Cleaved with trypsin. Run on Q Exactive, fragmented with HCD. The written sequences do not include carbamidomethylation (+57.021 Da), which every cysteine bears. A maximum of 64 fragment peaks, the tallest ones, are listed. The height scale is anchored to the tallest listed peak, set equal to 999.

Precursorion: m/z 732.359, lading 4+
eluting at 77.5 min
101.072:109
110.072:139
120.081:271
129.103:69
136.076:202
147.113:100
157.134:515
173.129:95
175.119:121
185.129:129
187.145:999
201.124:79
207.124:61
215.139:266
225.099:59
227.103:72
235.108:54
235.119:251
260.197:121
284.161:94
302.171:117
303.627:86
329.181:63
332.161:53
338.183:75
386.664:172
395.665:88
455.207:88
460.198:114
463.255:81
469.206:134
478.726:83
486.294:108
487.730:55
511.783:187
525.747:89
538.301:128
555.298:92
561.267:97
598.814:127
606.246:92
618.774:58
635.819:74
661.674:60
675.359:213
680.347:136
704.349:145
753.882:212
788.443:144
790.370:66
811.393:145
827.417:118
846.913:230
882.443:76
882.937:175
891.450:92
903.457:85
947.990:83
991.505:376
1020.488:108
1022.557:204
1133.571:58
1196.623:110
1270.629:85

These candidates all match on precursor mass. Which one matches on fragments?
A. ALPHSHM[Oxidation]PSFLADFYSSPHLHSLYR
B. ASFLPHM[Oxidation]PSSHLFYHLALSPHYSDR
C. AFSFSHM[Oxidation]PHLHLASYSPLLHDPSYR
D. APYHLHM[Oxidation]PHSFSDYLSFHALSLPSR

Candidate A.

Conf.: 99%
Labelled peaks:
- immonium H, 110.072
- immonium F, 120.081
- immonium Y, 136.076
- a2, 157.134
- int(SL-CO), 173.129
- y1, 175.119
- b2, 185.129
- int(SL), 201.124
- int(PH-CO), 207.124
- int(HS), 225.099
- int(SF), 235.108
- int(PH), 235.119
- y5-H2O++, 329.181
- int(PSF), 332.161
- y2, 338.183
- y7++, 463.255
- b9-H2O++, 478.726
- b9++, 487.730
- y8++, 511.783
- y4, 538.301
- y9++, 555.298
- b10++, 561.267
- y10++, 598.814
- int(PHSHM[Oxidation]), 606.246
- y5, 675.359
- y11++, 680.347
- y12++, 753.882
- y6, 788.443
- b7, 790.370
- y13++, 811.393
- y14++, 846.913
- y15++, 903.457
- y8, 1022.557
- y10, 1196.623
Probable second peptide in the scan: TLSLQFVHHICITCPEIK, charge 3, m/z 732.72; its peaks: y1 147.113, b2 215.139, y2 260.197, b3 302.171, y4 486.294, y8 1020.488, y9 1133.571, y10 1270.629